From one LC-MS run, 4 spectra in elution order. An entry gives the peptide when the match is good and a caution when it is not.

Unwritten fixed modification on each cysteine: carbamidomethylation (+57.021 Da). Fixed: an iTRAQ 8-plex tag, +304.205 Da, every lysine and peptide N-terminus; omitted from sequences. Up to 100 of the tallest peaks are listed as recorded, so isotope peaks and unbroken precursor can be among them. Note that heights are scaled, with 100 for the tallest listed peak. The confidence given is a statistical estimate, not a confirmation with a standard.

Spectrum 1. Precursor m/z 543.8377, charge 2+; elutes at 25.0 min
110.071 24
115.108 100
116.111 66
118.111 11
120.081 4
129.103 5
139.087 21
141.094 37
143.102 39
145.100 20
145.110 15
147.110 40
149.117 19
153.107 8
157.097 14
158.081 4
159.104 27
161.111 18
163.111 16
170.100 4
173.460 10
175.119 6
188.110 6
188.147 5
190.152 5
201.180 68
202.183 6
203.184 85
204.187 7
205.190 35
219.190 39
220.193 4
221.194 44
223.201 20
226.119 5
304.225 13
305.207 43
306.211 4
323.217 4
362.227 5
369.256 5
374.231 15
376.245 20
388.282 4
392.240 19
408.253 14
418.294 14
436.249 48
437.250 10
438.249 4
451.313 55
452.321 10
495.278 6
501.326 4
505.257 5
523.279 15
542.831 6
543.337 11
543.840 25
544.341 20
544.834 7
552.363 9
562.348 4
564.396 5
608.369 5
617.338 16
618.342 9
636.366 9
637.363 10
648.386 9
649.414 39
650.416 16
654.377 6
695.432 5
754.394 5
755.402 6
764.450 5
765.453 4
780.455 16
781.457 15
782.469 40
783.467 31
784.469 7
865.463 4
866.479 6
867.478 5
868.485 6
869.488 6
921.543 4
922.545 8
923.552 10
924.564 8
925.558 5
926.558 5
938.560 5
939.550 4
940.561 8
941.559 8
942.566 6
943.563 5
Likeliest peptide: none found

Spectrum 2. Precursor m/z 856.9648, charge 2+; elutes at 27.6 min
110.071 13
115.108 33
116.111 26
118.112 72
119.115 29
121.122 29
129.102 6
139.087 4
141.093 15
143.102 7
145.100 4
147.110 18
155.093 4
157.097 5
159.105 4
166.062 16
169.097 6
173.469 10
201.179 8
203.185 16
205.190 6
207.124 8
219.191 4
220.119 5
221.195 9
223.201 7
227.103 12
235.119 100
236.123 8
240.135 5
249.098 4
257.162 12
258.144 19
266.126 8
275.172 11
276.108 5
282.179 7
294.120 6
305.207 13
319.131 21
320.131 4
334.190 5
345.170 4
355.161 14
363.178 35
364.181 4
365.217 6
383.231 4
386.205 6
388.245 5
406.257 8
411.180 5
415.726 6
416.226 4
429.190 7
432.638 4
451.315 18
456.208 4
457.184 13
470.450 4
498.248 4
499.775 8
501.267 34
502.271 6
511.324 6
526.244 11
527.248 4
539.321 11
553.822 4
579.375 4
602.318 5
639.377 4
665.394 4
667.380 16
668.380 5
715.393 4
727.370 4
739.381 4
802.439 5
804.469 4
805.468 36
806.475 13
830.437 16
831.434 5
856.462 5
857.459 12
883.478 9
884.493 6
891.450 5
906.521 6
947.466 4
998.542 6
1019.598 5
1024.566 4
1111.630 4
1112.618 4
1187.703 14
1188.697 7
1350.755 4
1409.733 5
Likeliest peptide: unassigned

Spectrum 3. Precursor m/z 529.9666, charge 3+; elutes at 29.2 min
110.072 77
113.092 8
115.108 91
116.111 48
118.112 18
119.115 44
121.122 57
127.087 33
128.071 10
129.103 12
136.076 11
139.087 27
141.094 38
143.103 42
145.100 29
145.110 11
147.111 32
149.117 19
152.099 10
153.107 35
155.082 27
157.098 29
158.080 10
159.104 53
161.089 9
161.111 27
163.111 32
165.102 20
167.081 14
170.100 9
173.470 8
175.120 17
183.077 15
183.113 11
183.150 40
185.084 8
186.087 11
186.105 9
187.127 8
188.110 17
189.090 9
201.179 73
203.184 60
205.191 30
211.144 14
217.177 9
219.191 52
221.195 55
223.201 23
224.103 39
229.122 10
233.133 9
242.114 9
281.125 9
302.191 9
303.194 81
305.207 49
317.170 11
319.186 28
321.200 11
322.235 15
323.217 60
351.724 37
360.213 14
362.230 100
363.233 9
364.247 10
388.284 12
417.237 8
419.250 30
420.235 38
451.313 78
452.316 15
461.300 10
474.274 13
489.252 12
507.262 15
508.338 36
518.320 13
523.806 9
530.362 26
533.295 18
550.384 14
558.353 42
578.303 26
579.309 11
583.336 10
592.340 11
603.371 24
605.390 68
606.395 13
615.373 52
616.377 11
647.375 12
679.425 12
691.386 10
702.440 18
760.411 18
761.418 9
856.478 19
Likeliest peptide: not identified

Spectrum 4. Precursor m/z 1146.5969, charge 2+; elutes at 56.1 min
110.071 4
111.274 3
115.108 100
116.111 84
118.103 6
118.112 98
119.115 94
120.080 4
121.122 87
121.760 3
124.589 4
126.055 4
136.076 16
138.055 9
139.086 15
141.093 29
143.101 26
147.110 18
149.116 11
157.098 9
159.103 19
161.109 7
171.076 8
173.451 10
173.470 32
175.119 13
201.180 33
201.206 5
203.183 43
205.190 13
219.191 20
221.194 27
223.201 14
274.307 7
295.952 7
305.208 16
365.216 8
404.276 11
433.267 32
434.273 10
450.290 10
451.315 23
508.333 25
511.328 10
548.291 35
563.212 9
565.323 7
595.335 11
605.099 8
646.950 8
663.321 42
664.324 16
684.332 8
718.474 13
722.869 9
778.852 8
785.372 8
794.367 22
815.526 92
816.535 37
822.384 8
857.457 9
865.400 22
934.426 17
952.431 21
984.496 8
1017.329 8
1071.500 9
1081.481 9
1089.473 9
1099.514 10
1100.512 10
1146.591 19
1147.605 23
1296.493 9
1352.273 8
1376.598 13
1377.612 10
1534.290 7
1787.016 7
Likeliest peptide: QDDMASFYNTPPLGK
ID confidence: 0.99
Interpreted peaks: [(115.108, "tag reporter"), (116.111, "tag reporter"), (118.103, "tag reporter"), (118.112, "tag reporter"), (119.115, "tag reporter"), (121.122, "tag reporter"), (136.076, "Imm-Y"), (365.216, "int(PPLG)"), (433.267, "b1"), (434.273, "b1 isotope"), (451.315, "y1"), (508.333, "y2"), (548.291, "b2"), (663.321, "b3"), (664.324, "b3 isotope"), (718.474, "y4"), (794.367, "b4"), (815.526, "y5"), (816.535, "y5 isotope"), (865.400, "b5"), (934.426, "b6-H2O"), (952.431, "b6"), (1071.500, "a7"), (1081.481, "b7-H2O"), (1099.514, "b7"), (1100.512, "b7 isotope"), (1146.591, "prec 2+"), (1376.598, "b9"), (1377.612, "b9 isotope")]

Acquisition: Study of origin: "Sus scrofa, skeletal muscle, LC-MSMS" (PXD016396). Organism: Sus scrofa domesticus. Experimental condition: run type: fraction series; strain: Duroc x Landrace x Large White crossbred; material: longissimus dorsi skeletal muscle; multiplexed diets: control (1.31% lysine), lysine deficiency (0.83% lysine), lysine rescue, pooled reference; fraction: 14. Proteolysis: trypsin. Spectra were acquired by HCD fragmentation; the instrument was Orbitrap Fusion.